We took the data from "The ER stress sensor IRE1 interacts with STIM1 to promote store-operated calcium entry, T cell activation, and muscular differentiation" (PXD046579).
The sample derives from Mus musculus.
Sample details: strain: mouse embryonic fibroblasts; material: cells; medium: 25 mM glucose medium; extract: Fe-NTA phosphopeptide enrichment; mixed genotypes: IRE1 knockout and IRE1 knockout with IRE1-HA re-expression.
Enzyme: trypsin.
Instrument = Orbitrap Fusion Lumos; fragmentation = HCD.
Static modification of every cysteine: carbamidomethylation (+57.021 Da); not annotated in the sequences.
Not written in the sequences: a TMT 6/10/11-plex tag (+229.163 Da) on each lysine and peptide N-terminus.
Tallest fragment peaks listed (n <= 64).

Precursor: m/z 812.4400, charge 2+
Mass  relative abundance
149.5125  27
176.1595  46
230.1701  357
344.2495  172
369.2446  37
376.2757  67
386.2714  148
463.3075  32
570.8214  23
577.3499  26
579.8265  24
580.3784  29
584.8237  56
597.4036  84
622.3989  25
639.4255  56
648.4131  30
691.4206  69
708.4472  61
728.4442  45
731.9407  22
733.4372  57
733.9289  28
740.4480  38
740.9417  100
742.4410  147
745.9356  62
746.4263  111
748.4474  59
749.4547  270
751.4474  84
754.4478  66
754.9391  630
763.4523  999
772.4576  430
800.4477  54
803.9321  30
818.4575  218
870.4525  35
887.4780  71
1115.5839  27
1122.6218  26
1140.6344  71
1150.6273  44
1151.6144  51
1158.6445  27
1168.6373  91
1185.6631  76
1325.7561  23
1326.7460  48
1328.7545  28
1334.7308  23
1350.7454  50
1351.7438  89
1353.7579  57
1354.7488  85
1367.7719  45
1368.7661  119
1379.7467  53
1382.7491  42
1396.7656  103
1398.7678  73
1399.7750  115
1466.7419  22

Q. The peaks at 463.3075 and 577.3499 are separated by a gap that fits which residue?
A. A difference of 114.0424 is observed; it matches asparagine (N), residue mass 114.0429.

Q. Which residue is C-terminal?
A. Lysine, written K.

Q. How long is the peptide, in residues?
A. It has 10 residues.

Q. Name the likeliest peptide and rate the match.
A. RPRS[+79.9663]PGSNSK (98%)

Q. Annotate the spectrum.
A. 763.4523 (p-H3PO4(2+)), 230.1701 (cleaved tag), 818.4575 (y6), 386.2714 (b1), 1140.6344 (y9-H3PO4), 887.4780 (y7-H3PO4), 376.2757 (y1), 708.4472 (b4-H3PO4), 639.4255 (b3), 800.4477 (y6-H2O), 1150.6273 (b9-H3PO4), 463.3075 (y2), 803.9321 (p-NH3(2+)), 577.3499 (y3), 622.3989 (b3-NH3), 570.8214 (y9-H3PO4(2+))